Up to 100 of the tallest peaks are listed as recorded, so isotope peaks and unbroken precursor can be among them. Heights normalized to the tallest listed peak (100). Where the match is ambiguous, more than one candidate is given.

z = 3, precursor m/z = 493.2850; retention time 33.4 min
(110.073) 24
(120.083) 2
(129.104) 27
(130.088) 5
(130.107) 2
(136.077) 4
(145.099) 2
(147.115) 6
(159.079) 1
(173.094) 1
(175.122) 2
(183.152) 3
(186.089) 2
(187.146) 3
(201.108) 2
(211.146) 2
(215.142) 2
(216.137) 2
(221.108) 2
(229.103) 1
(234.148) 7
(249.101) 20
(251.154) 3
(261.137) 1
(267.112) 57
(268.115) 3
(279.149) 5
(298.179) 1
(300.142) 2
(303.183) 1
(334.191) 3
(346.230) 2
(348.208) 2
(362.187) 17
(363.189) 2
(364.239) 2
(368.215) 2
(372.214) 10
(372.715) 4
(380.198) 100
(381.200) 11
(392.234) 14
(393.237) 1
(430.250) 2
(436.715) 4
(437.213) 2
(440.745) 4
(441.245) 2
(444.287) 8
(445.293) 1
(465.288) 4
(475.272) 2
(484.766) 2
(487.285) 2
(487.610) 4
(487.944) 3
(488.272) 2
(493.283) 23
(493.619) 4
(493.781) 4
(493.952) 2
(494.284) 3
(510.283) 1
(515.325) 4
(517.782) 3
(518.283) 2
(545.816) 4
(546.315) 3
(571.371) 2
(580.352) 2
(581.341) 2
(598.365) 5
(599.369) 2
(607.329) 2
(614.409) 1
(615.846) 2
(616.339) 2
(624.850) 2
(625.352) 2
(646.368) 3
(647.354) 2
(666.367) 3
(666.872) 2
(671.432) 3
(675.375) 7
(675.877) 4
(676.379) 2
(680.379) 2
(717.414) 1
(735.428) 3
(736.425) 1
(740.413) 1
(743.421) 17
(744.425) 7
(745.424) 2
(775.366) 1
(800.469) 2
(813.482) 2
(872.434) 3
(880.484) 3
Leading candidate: KTGTPIHPMAPLSK
Assignment confidence: confident
Calculated monoisotopic mass: 1476.8123 Da
Mass error: +14.1 ppm
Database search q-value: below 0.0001
Precursor neutral mass: 1476.833 Da
Residues the ladder does not order: G3-T4, P5-I6, P11-L12
Assigned peaks: 147.12 = y1+, 234.15 = y2+, 444.29 = y4+, 515.33 = y5+, 646.37 = y6+, 743.42 = y7+, 372.21 = y7++, 880.48 = y8+, 440.75 = y8++, 545.82 = y10++, 624.85 = y12++, 675.38 = y13++, 598.37 = b6+, 735.43 = b7+, 368.22 = b7++, 517.78 = b10++, 666.37 = b13++, 129.10 = y1-H2O+, 130.09 = y1-NH3+, 216.14 = y2-H2O+, 615.85 = y12-H2O++, 616.34 = y12-NH3++, 580.35 = b6-H2O+, 581.34 = b6-NH3+, 717.41 = b7-H2O+, 487.29 = precursor-H2O+++, 487.61 = precursor-NH3+++, 493.28 = precursor+++, 298.18 = internal-PLS, 300.14 = internal-PMA, 348.21 = internal-PIH, 510.28 = internal-PMAPL, 110.07 = Imm-H, 130.11 = y1-H2O+ isotope, 372.72 = y7++ isotope, 441.25 = y8++ isotope, 445.29 = y4+ isotope, 487.94 = precursor-NH3+++ isotope, 493.62 = precursor+++ isotope, 493.95 = precursor+++ 2nd isotope, 518.28 = b10++ isotope, 546.32 = y10++ isotope, 599.37 = b6+ isotope, 625.35 = y12++ isotope, 666.87 = b13++ isotope, 675.88 = y13++ isotope, 676.38 = y13++ 2nd isotope, 736.43 = b7+ isotope, 744.43 = y7+ isotope, 745.42 = y7+ 2nd isotope

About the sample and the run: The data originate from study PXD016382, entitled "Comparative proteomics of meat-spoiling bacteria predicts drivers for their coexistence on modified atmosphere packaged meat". Sample conditions: material: bacterial cells; medium: meat simulation medium; time: exponential growth phase. Proteolysis: trypsin. Mass spectrometer Q Exactive HF-X, fragmentation HCD.